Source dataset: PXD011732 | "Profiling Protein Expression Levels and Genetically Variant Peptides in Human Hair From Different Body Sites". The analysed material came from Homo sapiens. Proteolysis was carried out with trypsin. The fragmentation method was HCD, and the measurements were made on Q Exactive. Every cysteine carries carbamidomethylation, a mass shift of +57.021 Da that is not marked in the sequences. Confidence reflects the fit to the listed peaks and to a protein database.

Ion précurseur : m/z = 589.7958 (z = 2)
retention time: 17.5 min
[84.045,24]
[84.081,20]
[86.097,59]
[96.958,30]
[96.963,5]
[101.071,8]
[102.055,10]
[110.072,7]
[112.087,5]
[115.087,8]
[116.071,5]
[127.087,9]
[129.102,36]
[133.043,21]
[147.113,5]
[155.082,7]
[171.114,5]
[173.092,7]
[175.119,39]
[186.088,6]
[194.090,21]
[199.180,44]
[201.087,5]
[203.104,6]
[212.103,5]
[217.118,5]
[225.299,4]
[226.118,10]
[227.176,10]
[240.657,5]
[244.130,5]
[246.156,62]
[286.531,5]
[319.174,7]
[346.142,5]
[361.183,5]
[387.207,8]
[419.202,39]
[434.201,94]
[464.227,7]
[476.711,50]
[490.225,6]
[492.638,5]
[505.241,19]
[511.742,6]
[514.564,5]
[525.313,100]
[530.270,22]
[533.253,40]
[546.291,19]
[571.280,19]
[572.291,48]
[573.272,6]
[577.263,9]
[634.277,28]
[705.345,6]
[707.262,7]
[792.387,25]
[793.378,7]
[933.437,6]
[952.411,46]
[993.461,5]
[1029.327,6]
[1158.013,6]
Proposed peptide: ILCSKSEN(deam)AR 0.99
Theoretical neutral mass: 1177.5761 Da | Matched intensity: 42% | Bond coverage: 9 of 9 | Residues whose order the peaks leave open: none
Interpreted peaks: 175.119 = y1 | 246.156 = y2 | 361.183 = y3 | 490.225 = y4 | 577.263 = y5 | 705.345 = y6 | 792.387 = y7 | 952.411 = y8 | 476.711 = y8(2+) | 533.253 = y9(2+) | 227.176 = b2 | 387.207 = b3 | 933.437 = b8 | 199.180 = a2 | 84.045 = E-H2O immonium | 84.081 = K-NH3 immonium | 86.097 = L/I immonium | 102.055 = E immonium | 112.087 = R-NH3 immonium | 133.043 = C(cam) immonium